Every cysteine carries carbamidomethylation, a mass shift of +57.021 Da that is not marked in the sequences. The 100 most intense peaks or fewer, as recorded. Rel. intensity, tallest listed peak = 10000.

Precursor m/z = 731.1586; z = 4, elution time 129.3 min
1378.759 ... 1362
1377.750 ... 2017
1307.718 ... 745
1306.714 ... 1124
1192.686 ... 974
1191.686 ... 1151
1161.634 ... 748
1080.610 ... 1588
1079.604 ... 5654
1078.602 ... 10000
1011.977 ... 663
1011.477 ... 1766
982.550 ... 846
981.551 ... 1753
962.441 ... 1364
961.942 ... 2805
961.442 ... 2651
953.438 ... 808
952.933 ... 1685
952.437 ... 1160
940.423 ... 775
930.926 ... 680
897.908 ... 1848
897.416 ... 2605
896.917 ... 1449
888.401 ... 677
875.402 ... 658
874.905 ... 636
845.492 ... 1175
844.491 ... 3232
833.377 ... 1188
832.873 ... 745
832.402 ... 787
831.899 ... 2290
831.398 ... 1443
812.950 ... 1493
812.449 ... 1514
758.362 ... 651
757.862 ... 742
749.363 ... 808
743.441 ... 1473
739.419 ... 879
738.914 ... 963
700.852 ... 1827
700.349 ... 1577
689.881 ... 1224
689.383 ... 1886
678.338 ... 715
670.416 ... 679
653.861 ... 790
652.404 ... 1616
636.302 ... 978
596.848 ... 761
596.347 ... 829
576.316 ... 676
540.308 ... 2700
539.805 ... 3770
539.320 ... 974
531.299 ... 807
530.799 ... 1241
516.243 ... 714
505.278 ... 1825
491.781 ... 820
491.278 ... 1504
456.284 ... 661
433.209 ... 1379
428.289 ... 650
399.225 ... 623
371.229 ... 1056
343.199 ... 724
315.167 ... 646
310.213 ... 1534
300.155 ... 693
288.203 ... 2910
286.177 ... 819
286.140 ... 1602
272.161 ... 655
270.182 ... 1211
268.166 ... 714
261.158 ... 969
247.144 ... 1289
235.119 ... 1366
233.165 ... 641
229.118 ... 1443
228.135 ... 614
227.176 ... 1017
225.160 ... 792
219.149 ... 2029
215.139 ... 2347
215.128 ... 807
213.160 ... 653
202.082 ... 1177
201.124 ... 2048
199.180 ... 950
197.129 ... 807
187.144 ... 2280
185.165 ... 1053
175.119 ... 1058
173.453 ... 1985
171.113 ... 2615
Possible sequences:
* LTIATGILSNSNIFVADLPHTNVLEIR (very strong, 98%)
Error: +1.1 ppm | Explained intensity: 67% | Cleavages seen: 13 of 26 | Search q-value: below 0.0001 | Protein match: Replicative DNA helicase (dnaB, D5RCV0) | Location: 274-300 | Neutral mass: 2920.605 Da
Ions assigned:
- y9, 1078.602
- y9 13C, 1079.604
- y9²⁺, 539.805
- y7, 844.491
- y2, 288.203
- y9²⁺ 13C, 540.308
- int(GI), 171.113
- b2, 215.139
- a2, 187.144
- int(LS), 201.124
- int(FV-CO), 219.149
- y12, 1377.750
- y12²⁺, 689.383
- y8, 981.551
- b7-H2O, 652.404
- int(VAD), 286.140
- y9 13C2, 1080.610
- b3-H2O, 310.213
- y14²⁺, 812.449
- y8²⁺, 491.278
- y14²⁺ 13C, 812.950
- y6, 743.441
- int(DL), 229.118
- int(FVAD), 433.209
- int(PH), 235.119
- y12 13C, 1378.759
- int(FV), 247.144
- y9-H2O²⁺, 530.799
- y12²⁺ 13C, 689.881
- int(SN), 202.082
- y7 13C, 845.492
- y10, 1191.686
- y11, 1306.714
- y1, 175.119
- int(GILS), 371.229
- int(VL-CO), 185.165
- int(IL), 227.176
- y10 13C, 1192.686
- b6-H2O, 539.320
- int(IF), 261.158
- y13²⁺, 738.914
- int(IL-CO), 199.180
- y13²⁺ 13C, 739.419
- y8 13C, 982.550
- y10²⁺, 596.347
- y8²⁺ 13C, 491.781
- int(TIA), 286.177
- b2-H2O, 197.129
- y9-H2O²⁺ 13C, 531.299
- y11²⁺, 653.861
- y10²⁺ 13C, 596.848
- y11 13C, 1307.718
- int(IATG), 343.199
- int(TIA-H2O), 268.166
- int(ADL), 300.155
- b7, 670.416
- int(TGI), 272.161
- int(VL), 213.160
- int(LSN), 315.167
- int(IF-CO), 233.165
- int(VADL), 399.225
- int(NI), 228.135

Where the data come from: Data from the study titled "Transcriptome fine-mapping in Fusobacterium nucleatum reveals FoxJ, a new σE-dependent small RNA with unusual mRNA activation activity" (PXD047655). The sample is from Fusobacterium nucleatum subsp. nucleatum ATCC 23726. Protein digestion was performed with trypsin. Recorded with HCD fragmentation (instrument: Orbitrap Fusion).